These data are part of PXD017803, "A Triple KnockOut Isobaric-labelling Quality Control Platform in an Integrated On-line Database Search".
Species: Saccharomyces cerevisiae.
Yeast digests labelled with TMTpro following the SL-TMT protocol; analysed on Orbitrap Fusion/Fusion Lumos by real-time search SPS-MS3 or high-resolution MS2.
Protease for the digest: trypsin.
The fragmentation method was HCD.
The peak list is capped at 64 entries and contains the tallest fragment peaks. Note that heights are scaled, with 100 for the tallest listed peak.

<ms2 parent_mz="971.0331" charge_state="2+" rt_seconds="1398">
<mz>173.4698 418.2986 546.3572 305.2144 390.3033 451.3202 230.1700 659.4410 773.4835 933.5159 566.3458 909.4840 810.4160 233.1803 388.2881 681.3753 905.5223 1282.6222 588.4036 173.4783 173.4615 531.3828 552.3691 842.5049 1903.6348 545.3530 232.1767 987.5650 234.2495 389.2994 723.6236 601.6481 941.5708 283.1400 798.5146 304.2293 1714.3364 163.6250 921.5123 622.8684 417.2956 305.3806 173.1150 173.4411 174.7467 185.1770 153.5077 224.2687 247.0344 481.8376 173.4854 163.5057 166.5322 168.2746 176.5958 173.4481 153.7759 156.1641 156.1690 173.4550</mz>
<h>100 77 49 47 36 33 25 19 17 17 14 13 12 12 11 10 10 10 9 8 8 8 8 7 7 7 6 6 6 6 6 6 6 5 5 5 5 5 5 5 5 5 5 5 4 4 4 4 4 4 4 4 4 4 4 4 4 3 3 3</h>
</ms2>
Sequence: (+304.21)-LQINC(+57.02)VVEDDK(+304.21)
Estimated confidence: confident, 99%
Mods: an iTRAQ 8-plex tag on the N-terminus, carbamidomethylation on C5 and an iTRAQ 8-plex tag on K11; Formula: C69[13C]14H141N21[15N]2O27S; Monoisotopic mass: 1940.0498 Da; Error: +0.9 ppm; Intensity explained: 50%; Bonds covered: 10 of 10; From protein: Elongation factor 1-beta (EFB1, P32471); Location: 168-178; Taxon: Saccharomyces cerevisiae; Order taken from the database: none
Peak assignments: 451.3202 (y1), 566.3458 (y2), 681.3753 (y3), 810.4160 (y4), 909.4840 (y5), 1282.6222 (y8), 418.2986 (b1), 546.3572 (b2), 659.4410 (b3), 773.4835 (b4), 933.5159 (b5), 390.3033 (a1), 905.5223 (a5), 305.2144 (cleaved tag)